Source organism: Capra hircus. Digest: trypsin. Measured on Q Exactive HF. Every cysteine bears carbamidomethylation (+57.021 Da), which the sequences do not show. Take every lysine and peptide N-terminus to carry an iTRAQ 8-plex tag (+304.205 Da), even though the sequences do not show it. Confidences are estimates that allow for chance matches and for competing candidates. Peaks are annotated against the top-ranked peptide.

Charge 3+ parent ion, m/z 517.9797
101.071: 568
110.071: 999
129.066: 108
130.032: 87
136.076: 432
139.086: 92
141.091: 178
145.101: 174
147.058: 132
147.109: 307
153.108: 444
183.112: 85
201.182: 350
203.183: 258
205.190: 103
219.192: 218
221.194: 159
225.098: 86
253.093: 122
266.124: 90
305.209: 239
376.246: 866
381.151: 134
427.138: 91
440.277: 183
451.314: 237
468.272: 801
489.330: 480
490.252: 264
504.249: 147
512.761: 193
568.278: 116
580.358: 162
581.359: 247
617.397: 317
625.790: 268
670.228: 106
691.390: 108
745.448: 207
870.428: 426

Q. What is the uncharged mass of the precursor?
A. 1550.917 Da, the result of (m/z minus 1.00728) times 3.

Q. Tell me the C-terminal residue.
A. K = lysine.

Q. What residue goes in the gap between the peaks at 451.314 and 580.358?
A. The two peaks differ by 129.044; this matches glutamate (E), residue mass 129.043.

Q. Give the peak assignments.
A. imm Q = 101.071 | tag ion = 305.209 | b1 = 376.246 | y1 = 451.314 | y5++ = 468.272 | b2 = 489.330 | y2 = 580.358 | b3 = 617.397 | y3-NH3 = 691.390 | b4 = 745.448

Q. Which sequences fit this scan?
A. ALQQVQEK
Est. probability: 0.99

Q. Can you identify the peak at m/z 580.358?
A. The annotation at m/z 580.358 is y2, which stands for the last 2 residues (EK), charge 1+.

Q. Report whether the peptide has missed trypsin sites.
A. No site was missed.

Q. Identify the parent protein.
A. Nuclear mitotic apparatus protein 1 (NUMA1, A0A452DV52), residues 883 to 890; number of other genes with the same peptide: 6.